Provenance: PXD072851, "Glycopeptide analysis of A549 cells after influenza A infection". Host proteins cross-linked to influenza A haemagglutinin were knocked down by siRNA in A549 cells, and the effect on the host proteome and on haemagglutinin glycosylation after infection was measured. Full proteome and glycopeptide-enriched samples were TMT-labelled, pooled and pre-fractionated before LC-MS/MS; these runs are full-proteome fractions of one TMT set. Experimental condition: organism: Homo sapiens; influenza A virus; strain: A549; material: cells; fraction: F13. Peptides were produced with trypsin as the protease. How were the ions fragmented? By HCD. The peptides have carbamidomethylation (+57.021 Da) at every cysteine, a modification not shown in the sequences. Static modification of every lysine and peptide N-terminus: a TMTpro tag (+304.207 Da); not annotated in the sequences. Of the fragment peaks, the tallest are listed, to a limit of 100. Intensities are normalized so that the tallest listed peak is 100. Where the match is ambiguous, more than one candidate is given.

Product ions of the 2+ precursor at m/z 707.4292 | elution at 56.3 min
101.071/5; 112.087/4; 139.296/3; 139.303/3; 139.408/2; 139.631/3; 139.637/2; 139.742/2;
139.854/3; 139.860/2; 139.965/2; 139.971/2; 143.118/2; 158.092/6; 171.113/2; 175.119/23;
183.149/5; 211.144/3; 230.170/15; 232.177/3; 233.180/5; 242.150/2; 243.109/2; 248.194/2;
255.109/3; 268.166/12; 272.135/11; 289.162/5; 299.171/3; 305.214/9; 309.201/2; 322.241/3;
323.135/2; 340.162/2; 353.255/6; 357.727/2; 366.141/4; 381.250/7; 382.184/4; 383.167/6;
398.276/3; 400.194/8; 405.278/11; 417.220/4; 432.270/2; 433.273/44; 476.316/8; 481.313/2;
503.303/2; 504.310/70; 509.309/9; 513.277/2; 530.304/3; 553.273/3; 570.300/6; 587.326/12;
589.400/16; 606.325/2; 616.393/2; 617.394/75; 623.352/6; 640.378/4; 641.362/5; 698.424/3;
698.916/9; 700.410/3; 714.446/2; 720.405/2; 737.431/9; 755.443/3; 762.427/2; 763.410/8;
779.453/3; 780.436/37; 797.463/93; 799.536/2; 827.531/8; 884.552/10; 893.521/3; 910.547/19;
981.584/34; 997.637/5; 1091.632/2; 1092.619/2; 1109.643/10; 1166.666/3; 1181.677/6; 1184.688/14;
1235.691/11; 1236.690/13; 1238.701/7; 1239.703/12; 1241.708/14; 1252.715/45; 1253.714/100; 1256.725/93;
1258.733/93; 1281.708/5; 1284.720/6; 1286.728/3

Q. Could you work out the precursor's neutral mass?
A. It comes to 1412.844 Da, via (m/z − 1.00728) × 2.

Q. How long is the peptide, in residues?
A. 10 residues in total.

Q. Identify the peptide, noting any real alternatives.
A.
  QAIPIGLQNR (prob. 0.99)

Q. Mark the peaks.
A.
101.071: imm. Q
112.087: imm. R-NH3
143.118: int. IG-CO
158.092: y1-NH3
171.113: int. IG
175.119: y1
183.149: int. IP-CO
211.144: int. IP
242.150: int. LQ
243.109: int. QN
268.166: int. PIG
272.135: y2-NH3
289.162: y2
299.171: int. GLQ
305.214: cleaved tag
381.250: int. IPIG
400.194: y3-NH3
405.278: a1
417.220: y3
433.273: b1
476.316: a2
504.310: b2
509.309: int. PIGLQ
513.277: y4-NH3
530.304: y4
570.300: y5-NH3
587.326: y5
589.400: a3
617.394: b3
623.352: int. PIGLQN
698.424: prec-H2O++
698.916: prec-NH3++
700.410: y6
714.446: b4
780.436: y7-NH3
797.463: y7
799.536: a5
827.531: b5
884.552: b6
893.521: y8-NH3
910.547: y8
981.584: y9
997.637: b7

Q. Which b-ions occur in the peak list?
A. b1, b2, b3, b4, b5, b6 and b7.

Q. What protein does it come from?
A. Probable ATP-dependent RNA helicase DDX23 (DDX23, Q9BUQ8, Homo sapiens), residues 420 to 429.